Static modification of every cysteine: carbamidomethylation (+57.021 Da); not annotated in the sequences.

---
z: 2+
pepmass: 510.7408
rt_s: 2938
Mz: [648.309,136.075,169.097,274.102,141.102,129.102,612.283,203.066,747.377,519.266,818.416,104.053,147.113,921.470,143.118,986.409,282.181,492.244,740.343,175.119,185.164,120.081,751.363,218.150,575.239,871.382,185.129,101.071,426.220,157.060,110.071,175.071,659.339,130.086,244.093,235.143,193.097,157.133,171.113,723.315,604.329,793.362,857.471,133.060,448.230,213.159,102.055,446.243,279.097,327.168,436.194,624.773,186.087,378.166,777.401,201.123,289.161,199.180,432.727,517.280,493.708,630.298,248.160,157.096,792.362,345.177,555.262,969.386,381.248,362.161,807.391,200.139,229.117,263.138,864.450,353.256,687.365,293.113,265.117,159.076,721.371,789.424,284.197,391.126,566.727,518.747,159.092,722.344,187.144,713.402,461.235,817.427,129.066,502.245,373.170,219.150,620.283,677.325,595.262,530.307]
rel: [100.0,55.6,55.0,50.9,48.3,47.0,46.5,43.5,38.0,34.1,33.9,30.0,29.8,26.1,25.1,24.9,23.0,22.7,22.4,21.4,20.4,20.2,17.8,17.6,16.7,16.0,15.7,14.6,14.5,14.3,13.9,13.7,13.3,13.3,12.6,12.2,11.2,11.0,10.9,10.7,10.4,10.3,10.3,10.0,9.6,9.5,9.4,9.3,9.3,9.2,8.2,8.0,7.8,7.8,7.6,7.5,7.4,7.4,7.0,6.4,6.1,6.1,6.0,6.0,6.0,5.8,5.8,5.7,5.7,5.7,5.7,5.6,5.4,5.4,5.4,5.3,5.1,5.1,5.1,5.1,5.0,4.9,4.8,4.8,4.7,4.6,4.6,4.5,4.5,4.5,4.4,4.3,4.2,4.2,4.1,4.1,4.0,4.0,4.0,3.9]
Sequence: SDAVEASWR, 99%
Modified residues: none
Elemental formula: C43H65N13O16
Precursor error: -0.2 ppm
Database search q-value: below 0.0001
Source protein: Glucose-6-phosphate 1-dehydrogenase (zwf, A0A139KYW3)
Annotation:
mz,ion
102.055,imm. E
159.092,imm. W
175.071,a2
175.119,y1
203.066,b2
274.102,b3
345.177,a4
373.170,b4
448.230,y3
519.266,y4
630.298,y5-H2O
648.309,y5
747.377,y6
818.416,y7
Likely also present: VGLM[+15.9949]NELTK (2+, m/z 510.77): y1 147.113, b2 157.096, y2 248.160, y5 604.329, y6 751.363, y7 864.450, y8 921.470

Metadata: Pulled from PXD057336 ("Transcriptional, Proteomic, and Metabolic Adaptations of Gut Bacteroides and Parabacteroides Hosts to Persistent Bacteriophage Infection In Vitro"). Enzyme: trypsin. Mass spectrometer Orbitrap Exploris 480, fragmentation HCD.